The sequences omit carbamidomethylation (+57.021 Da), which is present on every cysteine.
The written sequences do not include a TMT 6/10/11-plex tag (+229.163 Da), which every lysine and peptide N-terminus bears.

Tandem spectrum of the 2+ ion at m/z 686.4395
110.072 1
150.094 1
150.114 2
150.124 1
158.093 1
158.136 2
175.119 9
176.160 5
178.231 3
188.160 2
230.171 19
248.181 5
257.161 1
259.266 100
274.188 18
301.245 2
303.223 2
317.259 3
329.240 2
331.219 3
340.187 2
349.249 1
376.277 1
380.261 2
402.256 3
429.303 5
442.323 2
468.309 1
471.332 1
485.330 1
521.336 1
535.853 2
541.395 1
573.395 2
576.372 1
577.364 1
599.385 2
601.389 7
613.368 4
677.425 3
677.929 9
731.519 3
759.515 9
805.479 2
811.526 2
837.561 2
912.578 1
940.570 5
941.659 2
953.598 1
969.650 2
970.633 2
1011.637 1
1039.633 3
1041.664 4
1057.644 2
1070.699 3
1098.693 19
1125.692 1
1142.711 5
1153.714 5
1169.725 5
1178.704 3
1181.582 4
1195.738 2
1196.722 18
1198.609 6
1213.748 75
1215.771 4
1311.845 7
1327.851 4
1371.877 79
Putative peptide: TAKPLEVR
Estimated confidence: 0.99
Other candidates: none
Modifications: only the fixed ones; Molecular formula: C56[13C]8H112N14[15N]2O16; Intensity explained: 38%; Cleavages seen: 6 of 7; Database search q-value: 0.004; Protein match: Large ribosomal subunit protein uL16 (rplP, P14577); Protein's organism: Bacillus subtilis; Measured neutral mass: 1370.864 Da; Specificity: one end was not made by the enzyme
Assignments:
y1-NH3+ 158.093
y1+ 175.119
intact tag 230.171
y2-NH3+ 257.161
y2+ 274.188
a1+ 303.223
b1+ 331.219
b2+ 402.256
b5++ 485.330
y7++ 521.336
b7++ 599.385
y5+ 613.368
precursor-NH3++ 677.929
a3+ 731.519
b3+ 759.515
a5+ 941.659
y6-NH3+ 953.598
b5+ 969.650
y6+ 970.633
y7+ 1041.664
a6+ 1070.699
b6+ 1098.693
precursor+ 1371.877

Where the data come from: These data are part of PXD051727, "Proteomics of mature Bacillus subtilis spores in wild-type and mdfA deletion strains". The origin of the sample is Bacillus subtilis PY79. Sample conditions: strain: PY79; material: mature spores; extract: high pH reversed-phase peptide fraction; fraction: 6. Digestion enzyme: trypsin. Acquisition was done on Orbitrap Fusion.